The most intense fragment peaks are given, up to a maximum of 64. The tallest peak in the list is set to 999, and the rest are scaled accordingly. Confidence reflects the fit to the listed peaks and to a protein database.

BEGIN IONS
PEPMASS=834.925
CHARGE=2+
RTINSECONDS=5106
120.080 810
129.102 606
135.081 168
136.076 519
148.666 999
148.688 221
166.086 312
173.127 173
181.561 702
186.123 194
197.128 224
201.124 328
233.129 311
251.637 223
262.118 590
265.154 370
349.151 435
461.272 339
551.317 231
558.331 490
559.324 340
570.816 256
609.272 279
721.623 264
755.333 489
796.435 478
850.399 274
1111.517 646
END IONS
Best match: FNSPYPKNYPPVVF
ID confidence: 99%
Could also be: -
Modified residues: none
Elemental formula: C83H113N17O20
Backbone bonds with an ion: 7 of 13
Protein match: Myelin-associated glycoprotein (MAG, P20916)
Residues: 61-74
Species: Homo sapiens
Annotated peaks: 166.086 -> y1, 265.154 -> y2, 461.272 -> y4, 558.331 -> y5, 262.118 -> b2, 349.151 -> b3, 609.272 -> b5, 1111.517 -> b9, 197.128 -> int PV, 120.080 -> imm(F), 136.076 -> imm(Y)

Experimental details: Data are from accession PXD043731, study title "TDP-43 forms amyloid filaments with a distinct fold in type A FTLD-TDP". The origin of the sample is Homo sapiens. Proteolytic enzyme: chymotrypsin. Peptides were fragmented with HCD and the spectra were recorded on Orbitrap Eclipse.